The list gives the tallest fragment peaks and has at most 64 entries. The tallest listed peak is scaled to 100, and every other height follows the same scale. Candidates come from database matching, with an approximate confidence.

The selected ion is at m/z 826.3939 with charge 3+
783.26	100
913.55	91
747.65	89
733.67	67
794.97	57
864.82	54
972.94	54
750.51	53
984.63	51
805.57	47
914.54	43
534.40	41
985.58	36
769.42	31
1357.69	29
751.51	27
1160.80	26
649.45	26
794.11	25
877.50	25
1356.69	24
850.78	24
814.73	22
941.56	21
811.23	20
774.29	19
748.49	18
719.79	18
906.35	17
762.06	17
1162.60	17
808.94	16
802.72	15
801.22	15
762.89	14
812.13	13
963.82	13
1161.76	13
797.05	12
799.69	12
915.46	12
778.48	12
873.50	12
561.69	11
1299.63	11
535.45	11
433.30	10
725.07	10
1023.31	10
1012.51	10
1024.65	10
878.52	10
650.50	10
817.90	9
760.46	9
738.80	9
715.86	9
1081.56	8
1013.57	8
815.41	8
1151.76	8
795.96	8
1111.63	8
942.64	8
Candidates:
1) [TMT6plex]-S[Formyl]C[Carbamidomethyl]SGVEFSTSGHAYTDTGK[TMT6plex] | 0.40
2) [TMT6plex]-SC[Carbamidomethyl]S[Formyl]GVEFSTSGHAYTDTGK[TMT6plex] | 0.40
Positional isomers that this scan does not fully resolve.
Source protein: Non-selective voltage-gated ion channel VDAC3 (VDAC3, Q9Y277)
Position in protein: 35-53
Precursor neutral mass: 2476.160 Da
Peak labels (first sequence):
m/z 783.26: b13 2+
m/z 913.55: y6
m/z 747.65: b12 2+
m/z 864.82: b14 2+
m/z 750.51: y5
m/z 984.63: y7
m/z 914.54: y6 13C
m/z 534.40: y3
m/z 985.58: y7 13C
m/z 751.51: y5 13C
m/z 649.45: y4
m/z 877.50: b6
m/z 1356.69: b11
m/z 801.22: y13 2+
m/z 1299.63: b10
m/z 535.45: y3 13C
m/z 433.30: y2
m/z 1023.31: b17 2+
m/z 1024.65: b7
m/z 878.52: b6 13C
m/z 1111.63: b8

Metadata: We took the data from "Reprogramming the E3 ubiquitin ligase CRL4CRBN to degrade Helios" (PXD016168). Source species: Homo sapiens. Experimental condition: run type: fraction series; strain: Jurkat; material: cells; health: T-cell acute lymphoblastic leukemia cell line; time: 4 hours; tmt channels: vehicle (DMSO) x3, ALV1 1 µM, ALV2 1 µM; fraction: 21. Protease for the digest: trypsin. Which instrument and fragmentation? Orbitrap Fusion Lumos and CID. MS2 resolution: low (0.5 m/z tolerance).